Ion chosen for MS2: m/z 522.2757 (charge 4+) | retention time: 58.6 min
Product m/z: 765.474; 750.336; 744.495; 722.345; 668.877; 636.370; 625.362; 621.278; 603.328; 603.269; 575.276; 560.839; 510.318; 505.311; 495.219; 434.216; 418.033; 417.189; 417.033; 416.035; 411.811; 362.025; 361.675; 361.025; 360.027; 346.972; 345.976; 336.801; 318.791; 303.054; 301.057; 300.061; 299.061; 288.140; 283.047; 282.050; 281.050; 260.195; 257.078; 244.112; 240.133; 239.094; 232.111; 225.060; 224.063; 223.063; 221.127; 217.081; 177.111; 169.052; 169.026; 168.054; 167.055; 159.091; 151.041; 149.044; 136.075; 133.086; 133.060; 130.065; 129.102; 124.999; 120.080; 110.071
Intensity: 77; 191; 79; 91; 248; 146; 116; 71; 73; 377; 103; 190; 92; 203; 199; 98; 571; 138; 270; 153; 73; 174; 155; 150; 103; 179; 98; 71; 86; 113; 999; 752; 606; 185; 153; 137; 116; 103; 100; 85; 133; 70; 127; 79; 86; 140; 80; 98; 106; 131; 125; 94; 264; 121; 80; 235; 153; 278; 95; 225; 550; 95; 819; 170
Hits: {"MREWFSETFQKVKEKL": 0.99}
Mods: none
Molecular formula: C96H148N24O26S
Calculated mass: 2085.0717 Da
Explained intensity: 22%
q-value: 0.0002
Organism: Homo sapiens
Observed mass: 2085.074 Da
Fragment ions:
immonium F 120.080
b4 603.269
y11 2+ 668.877
b5 750.336
y9 2+ 560.839
b3 417.189
immonium W 159.091
y10 2+ 625.362
y2 260.195
a4 575.276
y8 2+ 510.318
a5 722.345
y6 744.495

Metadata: The sample derives from Homo sapiens. HLA class I (W6/32) and class II (Tü39, L243) peptide complexes immunoaffinity purified from tissue; peptides analysed by reversed-phase nanoLC-MS/MS on LTQ Orbitrap, five technical replicates per sample; Proteome Discoverer search, unspecific cleavage, 5% FDR. The sample: material: tumor tissue; clinical group: clear cell renal cell carcinoma; extract: HLA class II peptides (Tü39 and L243 immunoprecipitation). Keep in mind that nobody digested this sample with a protease before measuring it. The instrument was LTQ Orbitrap, and the fragmentation method was HCD.